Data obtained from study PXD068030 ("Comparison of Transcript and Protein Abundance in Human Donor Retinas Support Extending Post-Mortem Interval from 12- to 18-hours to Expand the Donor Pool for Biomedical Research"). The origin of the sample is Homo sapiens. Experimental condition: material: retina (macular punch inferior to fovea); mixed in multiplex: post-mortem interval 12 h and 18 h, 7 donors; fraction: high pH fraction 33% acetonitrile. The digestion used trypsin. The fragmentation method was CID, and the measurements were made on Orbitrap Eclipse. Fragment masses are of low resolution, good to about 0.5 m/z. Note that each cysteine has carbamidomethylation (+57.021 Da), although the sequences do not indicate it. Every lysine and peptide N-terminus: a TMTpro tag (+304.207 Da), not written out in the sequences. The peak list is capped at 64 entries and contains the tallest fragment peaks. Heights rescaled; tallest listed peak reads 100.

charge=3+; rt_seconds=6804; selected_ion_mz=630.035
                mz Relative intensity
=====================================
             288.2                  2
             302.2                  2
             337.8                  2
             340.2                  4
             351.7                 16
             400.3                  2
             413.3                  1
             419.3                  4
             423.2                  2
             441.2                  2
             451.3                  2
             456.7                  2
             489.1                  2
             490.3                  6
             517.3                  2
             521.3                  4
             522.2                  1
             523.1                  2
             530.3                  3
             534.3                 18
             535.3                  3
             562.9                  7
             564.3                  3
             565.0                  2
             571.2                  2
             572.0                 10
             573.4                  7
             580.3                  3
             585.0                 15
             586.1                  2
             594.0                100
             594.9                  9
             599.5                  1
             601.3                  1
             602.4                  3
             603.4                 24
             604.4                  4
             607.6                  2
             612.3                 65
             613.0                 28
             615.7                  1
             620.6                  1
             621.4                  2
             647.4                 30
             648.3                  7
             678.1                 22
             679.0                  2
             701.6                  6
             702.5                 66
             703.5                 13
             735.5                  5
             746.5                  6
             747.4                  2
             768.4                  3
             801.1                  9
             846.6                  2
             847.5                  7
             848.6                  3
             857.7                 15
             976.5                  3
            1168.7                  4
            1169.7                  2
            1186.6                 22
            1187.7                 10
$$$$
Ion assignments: y3 +MLR at 419.3, y4 +D at 534.3, y5 +L at 647.4, y6 +V at 746.5, y7 +T at 847.5, y8 +E at 976.5, y10 +PL at 1186.6, y10++ at 594.0, b2 +GQ at 490.3, b3 +L at 603.4, b4 +V at 702.5, b4++ at 351.7, b7++ +PLE at 521.3, b8++ +T at 572.0, b10++ +VL at 678.1, b11++ +D at 735.5, b12++ +M at 801.1, b13++ +L at 857.7, y10-H2O at 1168.7, y10-H2O++ at 585.0, b8-H2O++ at 562.9, b9-H2O++ at 612.3, y4 isotope at 535.3, b3 isotope at 604.4, y5 isotope at 648.3, b4 isotope at 703.5, y6 isotope at 747.4, y10 isotope at 1187.7
Proposed sequence: GQLVPLETVLDMLR 99%
Mods: only the fixed ones | Backbone bonds with an ion: 11 of 13 | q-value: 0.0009 | Measured neutral mass: 1887.083 Da | Residues the ladder does not order: G1-Q2, P5-L6